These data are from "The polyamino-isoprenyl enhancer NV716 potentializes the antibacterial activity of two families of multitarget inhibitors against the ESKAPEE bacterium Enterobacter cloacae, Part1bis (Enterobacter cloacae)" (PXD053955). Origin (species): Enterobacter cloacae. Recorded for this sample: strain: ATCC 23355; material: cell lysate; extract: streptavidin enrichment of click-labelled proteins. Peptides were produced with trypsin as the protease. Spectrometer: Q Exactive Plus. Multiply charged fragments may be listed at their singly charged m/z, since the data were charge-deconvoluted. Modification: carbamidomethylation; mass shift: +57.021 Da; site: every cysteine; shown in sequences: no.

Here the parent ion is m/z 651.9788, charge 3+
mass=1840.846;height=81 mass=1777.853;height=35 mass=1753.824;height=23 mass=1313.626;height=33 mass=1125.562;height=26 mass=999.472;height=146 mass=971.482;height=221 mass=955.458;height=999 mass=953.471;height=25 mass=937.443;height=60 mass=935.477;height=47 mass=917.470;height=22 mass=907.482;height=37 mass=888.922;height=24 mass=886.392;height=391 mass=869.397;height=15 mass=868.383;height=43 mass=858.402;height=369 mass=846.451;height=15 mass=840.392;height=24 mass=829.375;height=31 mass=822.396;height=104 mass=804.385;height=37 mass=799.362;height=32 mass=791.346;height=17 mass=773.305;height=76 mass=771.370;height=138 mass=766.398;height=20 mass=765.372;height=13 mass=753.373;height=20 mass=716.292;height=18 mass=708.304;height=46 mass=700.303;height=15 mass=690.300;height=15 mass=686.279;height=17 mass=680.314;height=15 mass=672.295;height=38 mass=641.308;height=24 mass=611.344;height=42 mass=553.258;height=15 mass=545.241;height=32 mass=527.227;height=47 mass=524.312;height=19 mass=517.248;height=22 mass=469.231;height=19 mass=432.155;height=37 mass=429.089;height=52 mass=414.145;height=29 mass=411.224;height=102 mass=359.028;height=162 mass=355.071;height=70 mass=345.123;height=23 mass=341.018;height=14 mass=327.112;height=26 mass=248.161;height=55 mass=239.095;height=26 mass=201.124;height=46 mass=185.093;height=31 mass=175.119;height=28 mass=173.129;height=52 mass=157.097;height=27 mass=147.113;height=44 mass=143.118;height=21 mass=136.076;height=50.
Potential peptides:
1. ISVM(ox)GHGMGIPSCSIYTK [0.99]
Molecular formula: C83H136N22O26S3
Precursor error: -0.6 ppm
Share of listed intensity explained: 79%
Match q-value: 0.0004
From protein: Purine nucleoside phosphorylase DeoD-type (deoD, A0A144DXX3)
Organism: Enterobacter cloacae
Measured neutral mass: 1952.915 Da
Residues whose order the peaks leave open: V3-H6, G7-M8
Annotated peaks: y_8 = 955.458 | b_9 = 886.392 | y_7 = 858.402 | a_10 = 971.482 | b_10 = 999.472 | y_6 = 771.370 | b_9-CH4SO = 822.396 | y_3 = 411.224 | y_17 = 1840.846 | y_8-H2O = 937.443 | y_2 = 248.161 | a_2 = 173.129 | Y immonium = 136.076 | b_10-CH4SO = 935.477 | b_2 = 201.124 | internal-PSCSIY = 708.304 | y_1 = 147.113 | b_9-H2O = 868.383 | y_5 = 611.344 | b_13^2 = 672.295 | internal-PSCS = 432.155 | y_12 = 1313.626 | internal-PSCSI = 545.241 | internal-PS = 185.093 | b_8 = 829.375 | internal-PS-CO = 157.097 | internal-PSC-H2O = 327.112 | y_10 = 1125.562 | y_7-H2O = 840.392 | b_6 = 641.308 | y_16 = 1753.824 | internal-PSC = 345.123 | y_8-H2O^2 = 469.231 | y_4 = 524.312 | b_7-H2O = 680.314 | b_8-CH4SO = 765.372